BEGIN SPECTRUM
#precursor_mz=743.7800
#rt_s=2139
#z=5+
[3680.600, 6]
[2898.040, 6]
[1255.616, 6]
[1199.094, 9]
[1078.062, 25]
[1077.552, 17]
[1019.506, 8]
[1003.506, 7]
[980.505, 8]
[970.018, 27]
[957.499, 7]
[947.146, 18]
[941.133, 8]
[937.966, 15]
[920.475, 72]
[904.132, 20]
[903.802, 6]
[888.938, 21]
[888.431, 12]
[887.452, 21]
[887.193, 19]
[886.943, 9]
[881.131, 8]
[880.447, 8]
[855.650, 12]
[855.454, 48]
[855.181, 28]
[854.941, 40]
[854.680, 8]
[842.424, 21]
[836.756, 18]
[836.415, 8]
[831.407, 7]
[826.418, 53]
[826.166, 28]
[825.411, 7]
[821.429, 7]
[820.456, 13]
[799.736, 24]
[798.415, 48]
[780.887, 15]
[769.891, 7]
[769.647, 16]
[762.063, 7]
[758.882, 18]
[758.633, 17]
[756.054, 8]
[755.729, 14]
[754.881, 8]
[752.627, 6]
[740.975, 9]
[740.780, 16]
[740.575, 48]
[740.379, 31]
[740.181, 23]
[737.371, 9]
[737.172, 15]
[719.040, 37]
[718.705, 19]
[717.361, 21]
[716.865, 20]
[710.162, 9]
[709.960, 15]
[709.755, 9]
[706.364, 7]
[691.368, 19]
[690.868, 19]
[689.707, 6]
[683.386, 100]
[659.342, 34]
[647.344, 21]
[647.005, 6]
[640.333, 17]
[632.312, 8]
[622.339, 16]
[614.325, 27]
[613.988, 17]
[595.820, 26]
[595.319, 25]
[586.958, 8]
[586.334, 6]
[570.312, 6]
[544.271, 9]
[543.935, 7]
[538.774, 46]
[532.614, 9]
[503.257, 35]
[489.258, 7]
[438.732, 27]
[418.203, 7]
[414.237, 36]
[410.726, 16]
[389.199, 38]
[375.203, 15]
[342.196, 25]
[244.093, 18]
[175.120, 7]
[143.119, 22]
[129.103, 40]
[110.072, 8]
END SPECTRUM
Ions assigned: {"immonium H": 110.072, "a2": 143.119, "y1": 175.120, "int. QD": 244.093, "y6²⁺": 342.196, "b7²⁺": 389.199, "y7²⁺": 410.726, "b4": 414.237, "b8²⁺": 438.732, "b9²⁺": 503.257, "y14³⁺": 532.614, "b10²⁺": 538.774, "y15³⁺": 570.312, "y5": 586.334, "b11²⁺": 595.319, "b11²⁺+i": 595.820, "y16³⁺": 613.988, "y16³⁺+i": 614.325, "y11²⁺": 622.339, "b6": 640.333, "y17³⁺": 647.005, "y17³⁺+i": 647.344, "b12²⁺": 659.342, "y6": 683.386, "y18³⁺": 689.707, "y12²⁺": 690.868, "y12²⁺+i": 691.368, "b13²⁺": 716.865, "b13²⁺+i": 717.361, "y19³⁺": 718.705, "y19³⁺+i": 719.040, "p-NH3⁵⁺": 740.181, "p-NH3⁵⁺+i": 740.379, "p-NH3⁵⁺+2i": 740.575, "p-NH3⁵⁺+3i": 740.780, "b14²⁺": 780.887, "y14²⁺": 798.415, "y21³⁺": 799.736, "y7": 820.456, "y22³⁺": 842.424, "y15²⁺": 854.941, "b16²⁺": 888.431, "b16²⁺+i": 888.938, "y24³⁺": 903.802, "y24³⁺+i": 904.132, "y16²⁺": 920.475, "b17²⁺": 937.966, "y8": 957.499, "y17²⁺": 970.018, "b18²⁺": 1003.506, "y19²⁺": 1077.552, "y19²⁺+i": 1078.062, "y21²⁺": 1199.094}
Possible peptides:
- GLKDPEHVEALQDQSQVMLSQHSKAHHPSQPVR at M+1, probability 90%
Elemental formula: C158H253N51O51S | Theoretical neutral mass: 3712.8492 Da | Share of listed intensity explained: 67% | Source protein: Photoreceptor-specific nuclear receptor (NR2E3, Q9Y5X4) | Protein positions: 335-367 | Taxon: Homo sapiens | Precursor neutral mass: 3713.864 Da (M+1 peak) | Order taken from the database: G1-D4, P5-E6, S20-Q21, S23-A25, S29-V32

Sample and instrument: The specimen is from Homo sapiens. Digestion: trypsin. The data were collected using HCD fragmentation.